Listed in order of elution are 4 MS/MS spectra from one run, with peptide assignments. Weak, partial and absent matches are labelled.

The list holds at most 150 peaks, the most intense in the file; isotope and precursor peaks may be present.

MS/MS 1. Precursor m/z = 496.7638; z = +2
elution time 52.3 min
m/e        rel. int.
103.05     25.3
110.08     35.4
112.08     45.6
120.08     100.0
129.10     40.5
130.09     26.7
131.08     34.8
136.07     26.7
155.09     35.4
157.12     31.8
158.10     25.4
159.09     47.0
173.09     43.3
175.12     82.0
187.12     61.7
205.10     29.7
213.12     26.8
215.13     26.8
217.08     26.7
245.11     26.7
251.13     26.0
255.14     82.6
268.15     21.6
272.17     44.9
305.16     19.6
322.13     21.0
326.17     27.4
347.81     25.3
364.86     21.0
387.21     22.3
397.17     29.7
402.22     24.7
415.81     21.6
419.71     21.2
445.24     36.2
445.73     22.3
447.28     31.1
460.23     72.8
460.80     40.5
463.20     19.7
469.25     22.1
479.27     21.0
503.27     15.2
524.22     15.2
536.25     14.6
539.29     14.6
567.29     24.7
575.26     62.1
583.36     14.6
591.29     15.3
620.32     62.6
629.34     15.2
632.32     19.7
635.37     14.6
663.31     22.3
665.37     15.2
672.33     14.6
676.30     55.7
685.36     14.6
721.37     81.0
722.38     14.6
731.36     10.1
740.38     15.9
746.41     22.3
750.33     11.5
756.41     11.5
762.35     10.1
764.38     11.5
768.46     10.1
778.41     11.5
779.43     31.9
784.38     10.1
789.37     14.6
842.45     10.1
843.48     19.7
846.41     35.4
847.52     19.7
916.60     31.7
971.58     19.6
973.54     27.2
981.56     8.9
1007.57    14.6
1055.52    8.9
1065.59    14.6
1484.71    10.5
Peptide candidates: unassigned

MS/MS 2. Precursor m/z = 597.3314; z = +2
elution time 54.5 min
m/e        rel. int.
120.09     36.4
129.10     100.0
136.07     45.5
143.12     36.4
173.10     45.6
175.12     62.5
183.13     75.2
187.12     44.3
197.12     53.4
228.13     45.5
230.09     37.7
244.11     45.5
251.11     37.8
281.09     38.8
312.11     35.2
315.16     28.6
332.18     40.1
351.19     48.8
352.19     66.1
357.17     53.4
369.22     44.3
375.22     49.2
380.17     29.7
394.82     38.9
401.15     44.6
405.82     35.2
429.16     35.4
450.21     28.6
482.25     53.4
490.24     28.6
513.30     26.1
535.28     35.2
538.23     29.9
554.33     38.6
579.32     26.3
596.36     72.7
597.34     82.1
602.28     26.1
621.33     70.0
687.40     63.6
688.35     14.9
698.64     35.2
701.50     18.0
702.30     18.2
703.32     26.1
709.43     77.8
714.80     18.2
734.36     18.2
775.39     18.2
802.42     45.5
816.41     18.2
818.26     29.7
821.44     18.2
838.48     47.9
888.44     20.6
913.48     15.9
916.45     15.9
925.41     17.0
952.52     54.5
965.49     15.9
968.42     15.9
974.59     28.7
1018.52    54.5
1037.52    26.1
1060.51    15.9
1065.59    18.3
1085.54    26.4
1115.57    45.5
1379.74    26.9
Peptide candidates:
* AGLNEINLPPR (probable)
Chemical formula: C52H88N16O16
Matched intensity: 16%
Species: Corynebacterium glutamicum
Residues whose order the peaks leave open: A1-G2, I6-L8
Assigned peaks: 175.12 y1, 352.19 y3-NH3, 369.22 y3, 579.32 y5-NH3, 709.43 y6, 821.44 y7-NH3, 838.48 y7, 952.52 y8, 1065.59 y9

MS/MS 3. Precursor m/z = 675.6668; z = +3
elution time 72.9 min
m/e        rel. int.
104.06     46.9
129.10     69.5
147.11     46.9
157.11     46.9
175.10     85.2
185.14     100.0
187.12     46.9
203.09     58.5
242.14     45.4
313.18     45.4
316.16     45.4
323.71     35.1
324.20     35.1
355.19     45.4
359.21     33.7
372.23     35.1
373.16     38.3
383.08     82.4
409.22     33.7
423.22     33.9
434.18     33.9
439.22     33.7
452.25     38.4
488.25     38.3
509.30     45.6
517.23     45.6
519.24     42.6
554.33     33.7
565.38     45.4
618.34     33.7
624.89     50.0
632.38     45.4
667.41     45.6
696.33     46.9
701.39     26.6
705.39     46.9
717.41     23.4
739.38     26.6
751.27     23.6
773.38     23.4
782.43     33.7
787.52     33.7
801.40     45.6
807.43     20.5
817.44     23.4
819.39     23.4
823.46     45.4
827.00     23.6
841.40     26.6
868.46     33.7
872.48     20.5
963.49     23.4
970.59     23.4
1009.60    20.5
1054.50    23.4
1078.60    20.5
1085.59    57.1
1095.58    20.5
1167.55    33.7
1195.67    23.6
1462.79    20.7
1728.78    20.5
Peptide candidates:
* MALVDEDGVDFKSVIDGSK (probable)
Chemical formula: C87H141N21O32S
Matched intensity: 19%
Species: Corynebacterium glutamicum
Residues whose order the peaks leave open: M1-A2, V4-V9, D10-K12, V14-S18
Assigned peaks: 104.06 imm. M, 129.10 y1-H2O, 147.11 y1, 203.09 b2, 316.16 b3, 618.34 y6, 705.39 y7, 739.38 y14-H2O++, 801.40 b15-H2O++, 1095.58 y10

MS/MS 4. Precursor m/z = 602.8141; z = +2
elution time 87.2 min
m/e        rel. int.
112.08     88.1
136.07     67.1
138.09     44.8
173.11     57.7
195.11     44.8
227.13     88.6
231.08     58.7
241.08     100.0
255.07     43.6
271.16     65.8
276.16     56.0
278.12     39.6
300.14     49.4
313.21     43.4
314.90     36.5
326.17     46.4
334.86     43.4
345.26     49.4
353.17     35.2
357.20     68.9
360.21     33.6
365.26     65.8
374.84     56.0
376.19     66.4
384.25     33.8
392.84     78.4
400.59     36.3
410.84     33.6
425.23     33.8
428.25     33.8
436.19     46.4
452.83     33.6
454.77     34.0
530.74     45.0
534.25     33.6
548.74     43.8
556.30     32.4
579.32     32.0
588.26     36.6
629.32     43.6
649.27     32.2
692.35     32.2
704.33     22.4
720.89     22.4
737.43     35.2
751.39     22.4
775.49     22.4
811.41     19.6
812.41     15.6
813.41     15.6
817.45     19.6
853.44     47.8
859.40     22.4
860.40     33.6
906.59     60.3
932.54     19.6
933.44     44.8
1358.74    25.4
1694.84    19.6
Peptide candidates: no confident match

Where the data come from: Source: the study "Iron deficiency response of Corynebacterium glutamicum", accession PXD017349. The sample under study is from Corynebacterium glutamicum ATCC 13032. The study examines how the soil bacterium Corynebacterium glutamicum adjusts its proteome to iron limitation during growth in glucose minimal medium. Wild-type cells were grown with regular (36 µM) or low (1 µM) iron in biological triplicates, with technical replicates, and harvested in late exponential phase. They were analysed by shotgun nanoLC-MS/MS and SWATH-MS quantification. The digestion used trypsin. MS instrument: TripleTOF 6600.